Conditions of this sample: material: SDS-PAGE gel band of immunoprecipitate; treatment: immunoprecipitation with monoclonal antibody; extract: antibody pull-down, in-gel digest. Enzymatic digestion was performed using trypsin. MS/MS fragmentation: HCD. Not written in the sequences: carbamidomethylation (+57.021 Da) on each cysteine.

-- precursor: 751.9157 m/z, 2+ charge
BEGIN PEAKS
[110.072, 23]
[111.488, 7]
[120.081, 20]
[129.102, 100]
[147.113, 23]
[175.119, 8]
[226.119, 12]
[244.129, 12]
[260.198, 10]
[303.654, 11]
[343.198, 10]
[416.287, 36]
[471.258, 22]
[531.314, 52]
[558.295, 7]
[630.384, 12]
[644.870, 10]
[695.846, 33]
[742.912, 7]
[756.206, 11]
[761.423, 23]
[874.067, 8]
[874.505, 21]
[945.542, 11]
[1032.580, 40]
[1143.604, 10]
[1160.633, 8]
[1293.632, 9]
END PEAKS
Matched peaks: 147.113 = y1 +K | 260.198 = y2 +L | 416.287 = y4 +GV | 531.314 = y5 +N(deam) | 630.384 = y6 +V | 761.423 = y7 +M | 874.505 = y8 +L | 945.542 = y9 +A | 1032.580 = y10 +S | 1160.633 = y11 +Q | 644.870 = y12(2+) +K | 343.198 = b3 +VDK | 471.258 = b4 +Q | 558.295 = b5 +S | 129.102 = y1-18 | 1143.604 = y11-17 | 742.912 = p-18(2+) | 244.129 = DK internal
Rank 1: VDKQSALMVN(deam)GVLK
Confidence in the match: 99%
Modified residues: deamidation on N10; Molecular formula: C65H115N17O21S; Explained intensity: 75%; Cleavages seen: 11 of 13; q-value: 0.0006; Protein: SWI/SNF-related matrix-associated actin-dependent regulator of chromatin subfamily A member 4 (SMARCA4, P51532); Position in protein: 742-755